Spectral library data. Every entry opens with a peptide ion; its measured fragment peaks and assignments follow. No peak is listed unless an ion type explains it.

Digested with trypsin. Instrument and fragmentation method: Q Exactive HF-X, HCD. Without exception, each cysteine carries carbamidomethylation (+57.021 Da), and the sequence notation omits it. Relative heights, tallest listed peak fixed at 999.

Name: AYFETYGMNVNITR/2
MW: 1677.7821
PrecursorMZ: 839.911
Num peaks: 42
120.0826 411 imm F
136.0776 233 imm Y
175.1218 88 y1
207.1156 396 a2
213.0901 30 ET-H2O internal
231.1007 17 ET internal
235.1108 511 b2
237.1257 51 TY-CO internal
249.1263 105 FE-CO internal
265.1220 30 TY internal
276.1702 186 y2
277.1219 308 FE internal
283.1484 57 YF-CO internal
311.1428 64 YF internal
360.1596 151 FET-H2O internal
378.1709 144 FET internal
382.1813 185 b3
389.2570 59 y3
440.1862 47 YFE internal
483.2307 51 a4
486.2748 17 y4-NH3
503.3004 214 y4
511.2244 63 b4
541.2369 28 YFET internal
575.7966 23 y10-H2O^2
584.2807 28 a5
594.2649 79 b5-H2O
602.3704 98 y5
612.2758 52 b5
699.3882 18 y6-NH3
713.8518 45 y12-H2O^2
716.4138 256 y6
757.3325 39 b6-H2O
847.4562 191 y7
887.4514 38 y8-NH3
904.4786 999 y8
1050.5183 25 y9-NH3
1067.5441 606 y9
1168.5933 521 y10
1279.6156 52 y11-H2O
1297.6372 273 y11
1444.7091 130 y12
Match confidence: 0.99

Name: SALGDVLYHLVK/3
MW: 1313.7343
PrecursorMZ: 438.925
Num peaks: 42
110.0728 43 imm H
129.1041 82 y1-H2O
130.0882 89 y1-NH3
131.0834 999 a2
136.0775 32 imm Y
143.1196 43 LG-CO internal
145.0627 19 GD-CO internal
147.1148 199 y1
157.1358 113 AL-CO internal
159.0786 447 b2
171.1150 76 LG internal
173.0582 31 GD internal
185.1306 32 AL internal
185.1668 41 VL-CO internal
187.1103 90 DV-CO internal
213.1631 26 VL internal
215.1058 31 DV internal
223.1588 15 HL-CO internal
246.1846 85 y2
251.1533 54 HL internal
272.1282 171 GDV internal
272.1639 30 b3
286.1434 244 LGD internal
301.1331 50 YH internal
330.2024 18 y5^2
350.2235 32 HLV internal
359.2699 84 y3
385.2125 74 LGDV internal
386.7434 56 y6^2
414.2191 159 LYH internal
436.2792 91 y7^2
493.7923 48 y8^2
496.3312 172 y4
513.2889 68 VLYH internal
522.3051 197 y9^2
527.3047 64 LYHL internal
578.8464 75 y10^2
659.3964 370 y5
772.4822 320 y6
871.5531 75 y7
986.5825 62 y8
1043.6027 158 y9
Match confidence: 0.99